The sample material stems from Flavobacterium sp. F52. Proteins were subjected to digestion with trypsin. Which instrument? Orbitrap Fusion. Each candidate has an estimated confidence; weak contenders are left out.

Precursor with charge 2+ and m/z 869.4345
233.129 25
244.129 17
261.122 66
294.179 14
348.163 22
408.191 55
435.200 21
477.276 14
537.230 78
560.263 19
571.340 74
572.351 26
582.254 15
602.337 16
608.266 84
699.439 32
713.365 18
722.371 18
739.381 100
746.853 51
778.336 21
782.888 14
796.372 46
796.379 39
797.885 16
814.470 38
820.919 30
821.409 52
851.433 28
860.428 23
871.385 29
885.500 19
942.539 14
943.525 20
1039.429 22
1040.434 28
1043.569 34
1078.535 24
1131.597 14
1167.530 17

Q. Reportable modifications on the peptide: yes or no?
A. Negative.

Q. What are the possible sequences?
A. PYFEASTGADKPVEVK
Chance of being right: 0.99
Other possibilities: none close

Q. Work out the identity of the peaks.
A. 233.129 is a2+ | 244.129 is internal-DK | 261.122 is b2+ | 408.191 is b3+ | 537.230 is b4+ | 571.340 is y5+ | 608.266 is b5+ | 699.439 is y6+ | 739.381 is y14++ | 746.853 is b14++ | 778.336 is b7-H2O+ | 796.379 is b15++ | 814.470 is y7+ | 820.919 is y15++ | 860.428 is precursor-H2O++ | 885.500 is y8+ | 942.539 is y9+ | 1039.429 is b10+ | 1040.434 is b10+ iso1 | 1043.569 is y10+ | 1167.530 is b11+

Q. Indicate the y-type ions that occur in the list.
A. y5, y6, y7, y8, y9, y10, y14 and y15.

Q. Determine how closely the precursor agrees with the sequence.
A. Calculated m/z: 869.4383; error: -4.4 ppm.

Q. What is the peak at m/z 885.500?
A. The ion at m/z 885.500 is y8+, corresponding to the last 8 residues (ADKPVEVK), charge 1+.

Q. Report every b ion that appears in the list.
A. b2, b3, b4, b5, b10, b11, b14 and b15.